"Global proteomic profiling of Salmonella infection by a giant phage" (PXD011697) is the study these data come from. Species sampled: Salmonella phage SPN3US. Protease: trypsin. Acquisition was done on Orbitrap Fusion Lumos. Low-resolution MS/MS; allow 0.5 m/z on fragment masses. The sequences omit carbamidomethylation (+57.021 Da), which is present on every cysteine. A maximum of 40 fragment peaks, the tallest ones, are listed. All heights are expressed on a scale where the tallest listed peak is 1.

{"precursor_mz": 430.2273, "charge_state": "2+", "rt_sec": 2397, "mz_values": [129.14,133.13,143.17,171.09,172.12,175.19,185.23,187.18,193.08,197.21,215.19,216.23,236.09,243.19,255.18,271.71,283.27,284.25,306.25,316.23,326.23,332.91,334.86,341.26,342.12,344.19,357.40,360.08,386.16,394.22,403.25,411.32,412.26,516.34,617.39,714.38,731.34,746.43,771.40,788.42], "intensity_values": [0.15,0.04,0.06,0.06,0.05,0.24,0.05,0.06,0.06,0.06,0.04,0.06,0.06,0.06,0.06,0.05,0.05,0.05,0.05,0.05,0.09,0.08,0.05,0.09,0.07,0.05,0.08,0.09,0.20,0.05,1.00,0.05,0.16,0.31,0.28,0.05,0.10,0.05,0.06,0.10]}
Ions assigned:
175.19	y(1)+
306.25	y(2)+
403.25	y(3)+
516.34	y(4)+
617.39	y(5)+
731.34	y(6)+
788.42	y(7)+
129.14	b(2)+
243.19	b(3)+
344.19	b(4)+
714.38	y(6)-NH3+
771.40	y(7)-NH3+
326.23	b(4)-H2O+
215.19	a(3)+
316.23	a(4)+
First choice: AGNTLPMR (confident, 99%)
PTMs: none
Elemental formula: C35H62N12O11S
Monoisotopic mass: 858.4382 Da
Error: +2.2 ppm
Observed mass: 858.440 Da